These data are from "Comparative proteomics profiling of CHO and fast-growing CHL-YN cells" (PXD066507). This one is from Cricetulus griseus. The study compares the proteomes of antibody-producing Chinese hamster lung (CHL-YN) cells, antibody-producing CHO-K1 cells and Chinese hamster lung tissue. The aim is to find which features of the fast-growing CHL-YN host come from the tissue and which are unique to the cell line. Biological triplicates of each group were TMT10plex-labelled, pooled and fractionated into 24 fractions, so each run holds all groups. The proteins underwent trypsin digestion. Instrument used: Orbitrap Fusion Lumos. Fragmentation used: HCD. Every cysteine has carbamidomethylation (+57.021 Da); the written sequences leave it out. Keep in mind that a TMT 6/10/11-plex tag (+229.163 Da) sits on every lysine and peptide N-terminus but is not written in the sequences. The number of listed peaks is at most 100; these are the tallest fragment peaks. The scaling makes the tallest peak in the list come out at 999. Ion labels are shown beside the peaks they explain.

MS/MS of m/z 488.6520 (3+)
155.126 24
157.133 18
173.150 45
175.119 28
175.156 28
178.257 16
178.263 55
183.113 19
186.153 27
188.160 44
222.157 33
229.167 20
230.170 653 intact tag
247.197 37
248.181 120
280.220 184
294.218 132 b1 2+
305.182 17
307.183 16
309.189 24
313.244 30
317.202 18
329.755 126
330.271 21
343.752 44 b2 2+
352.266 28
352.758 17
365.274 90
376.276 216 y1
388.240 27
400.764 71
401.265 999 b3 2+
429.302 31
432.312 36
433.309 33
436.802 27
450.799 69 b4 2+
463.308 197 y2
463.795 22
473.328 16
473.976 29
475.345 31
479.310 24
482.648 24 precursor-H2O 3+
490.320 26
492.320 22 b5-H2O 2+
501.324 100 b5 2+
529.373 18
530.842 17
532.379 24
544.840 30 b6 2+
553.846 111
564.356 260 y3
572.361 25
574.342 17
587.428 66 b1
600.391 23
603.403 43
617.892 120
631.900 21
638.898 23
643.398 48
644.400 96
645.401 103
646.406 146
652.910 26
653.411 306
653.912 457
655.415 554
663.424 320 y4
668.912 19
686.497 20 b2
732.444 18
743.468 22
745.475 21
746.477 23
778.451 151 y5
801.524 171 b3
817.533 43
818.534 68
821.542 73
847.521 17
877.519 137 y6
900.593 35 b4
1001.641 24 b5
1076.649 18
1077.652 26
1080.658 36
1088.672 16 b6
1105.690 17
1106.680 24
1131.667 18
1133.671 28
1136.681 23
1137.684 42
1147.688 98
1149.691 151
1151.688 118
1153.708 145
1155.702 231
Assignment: KVDVTSK (very high)
Modified residues: only the fixed ones
Formula: C57[13C]12H121N12[15N]3O18
Theoretical neutral mass: 1462.9328 Da
Order not shown by the fragments: none